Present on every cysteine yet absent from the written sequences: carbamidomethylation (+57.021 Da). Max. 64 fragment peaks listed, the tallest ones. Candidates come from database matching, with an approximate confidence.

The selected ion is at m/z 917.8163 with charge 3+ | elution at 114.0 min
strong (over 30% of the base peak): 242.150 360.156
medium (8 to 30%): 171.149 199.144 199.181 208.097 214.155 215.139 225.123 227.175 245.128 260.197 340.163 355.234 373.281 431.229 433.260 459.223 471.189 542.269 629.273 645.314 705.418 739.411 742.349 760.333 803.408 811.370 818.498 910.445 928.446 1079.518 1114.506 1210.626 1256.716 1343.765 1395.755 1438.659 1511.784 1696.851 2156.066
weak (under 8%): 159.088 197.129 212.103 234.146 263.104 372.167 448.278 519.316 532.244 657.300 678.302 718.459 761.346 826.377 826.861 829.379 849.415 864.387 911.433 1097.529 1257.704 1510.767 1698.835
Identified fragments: y2 +IK (260.197), y3 +L (373.281), y6 +MTI (718.459), y10 (1210.626), y12 +GK (1395.755), y13 +D (1510.767), y14 +W (1696.851), b2 +LQ (242.150), b3 +L (355.234), b15++ (910.445), b2-NH3 (225.123), a2 (214.155), PFD internal (360.156), PFDV internal (459.223), PFDVWD internal (760.333)
Interpretation: LQLLEPFDVWDGKDYVDMTILIK
How sure: 0.90
Modifications: none
Calculated monoisotopic mass: 2750.4241 Da
Precursor mass error: +1.1 ppm
Intensity explained: 40%
Bond coverage: 10 of 22
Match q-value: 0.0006
Protein: aconitate hydratase (g.37025, A0A1B6G2I2)
Position in protein: 338-360
Residues the ladder does not order: L1-Q2, L4-V9, G12-K13, D14-Y15, V16-D17, M18-I20, I22-K23

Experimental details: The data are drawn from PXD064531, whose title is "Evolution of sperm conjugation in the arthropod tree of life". Sample details: organism: Cuerna striata; material: spermatostyles (pooled from several males); extract: SDS-PAGE gel slice, in-gel tryptic digest; fraction: gel slice 2. Digest: trypsin. The mass spectrometer used for acquisition was Orbitrap Fusion Lumos.